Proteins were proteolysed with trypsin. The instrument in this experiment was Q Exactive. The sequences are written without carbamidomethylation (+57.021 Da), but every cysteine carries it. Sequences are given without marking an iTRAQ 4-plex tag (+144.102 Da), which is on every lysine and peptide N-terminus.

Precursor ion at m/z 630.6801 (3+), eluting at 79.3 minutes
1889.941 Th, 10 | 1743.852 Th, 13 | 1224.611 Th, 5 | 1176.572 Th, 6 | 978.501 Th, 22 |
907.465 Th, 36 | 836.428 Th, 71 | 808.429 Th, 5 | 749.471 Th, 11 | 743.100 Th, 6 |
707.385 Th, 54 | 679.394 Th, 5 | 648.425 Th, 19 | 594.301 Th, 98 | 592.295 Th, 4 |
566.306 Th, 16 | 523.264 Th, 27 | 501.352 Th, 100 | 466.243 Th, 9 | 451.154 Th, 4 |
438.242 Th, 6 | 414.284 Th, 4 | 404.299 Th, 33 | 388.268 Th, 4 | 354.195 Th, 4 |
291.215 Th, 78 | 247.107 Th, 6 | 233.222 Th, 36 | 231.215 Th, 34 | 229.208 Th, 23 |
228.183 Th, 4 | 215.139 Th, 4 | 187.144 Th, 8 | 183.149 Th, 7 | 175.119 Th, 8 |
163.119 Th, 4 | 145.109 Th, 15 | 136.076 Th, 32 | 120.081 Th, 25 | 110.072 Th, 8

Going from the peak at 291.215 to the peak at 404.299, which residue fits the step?
The difference is 113.084, which corresponds to leucine or isoleucine (L/I), residue mass 113.084.

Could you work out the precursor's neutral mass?
1889.018 Da, found by subtracting 1.00728 from the m/z and multiplying the difference by 3.

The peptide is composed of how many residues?
Its length is 15 residues.

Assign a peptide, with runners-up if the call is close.
TGYGAIEAAYTFPIK, very strong, 99%

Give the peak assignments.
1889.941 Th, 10 ? | 1743.852 Th, 13 ? | 1224.611 Th, 5 b11-18 | 1176.572 Th, 6 ? | 978.501 Th, 22 b9 |
907.465 Th, 36 b8 | 836.428 Th, 71 b7 | 808.429 Th, 5 a7 | 749.471 Th, 11 y5 | 743.100 Th, 6 ? |
707.385 Th, 54 b6 | 679.394 Th, 5 a6 | 648.425 Th, 19 y4 | 594.301 Th, 98 b5 | 592.295 Th, 4 ? |
566.306 Th, 16 a5 | 523.264 Th, 27 b4 | 501.352 Th, 100 y3 | 466.243 Th, 9 b3 | 451.154 Th, 4 ? |
438.242 Th, 6 ? | 414.284 Th, 4 ? | 404.299 Th, 33 y2 | 388.268 Th, 4 ? | 354.195 Th, 4 ? |
291.215 Th, 78 y1 | 247.107 Th, 6 ? | 233.222 Th, 36 ? | 231.215 Th, 34 ? | 229.208 Th, 23 ? |
228.183 Th, 4 ? | 215.139 Th, 4 ? | 187.144 Th, 8 ? | 183.149 Th, 7 ? | 175.119 Th, 8 ? |
163.119 Th, 4 ? | 145.109 Th, 15 whole tag | 136.076 Th, 32 immonium Y | 120.081 Th, 25 immonium F | 110.072 Th, 8 ?

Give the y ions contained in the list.
y1, y2, y3, y4 and y5.

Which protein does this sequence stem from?
Phospholipase A1 (E8M63_09580, A0AAX2TPC9), residues 329 to 343 (other genes whose proteins hold it: 1).

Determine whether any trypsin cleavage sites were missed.
There are none.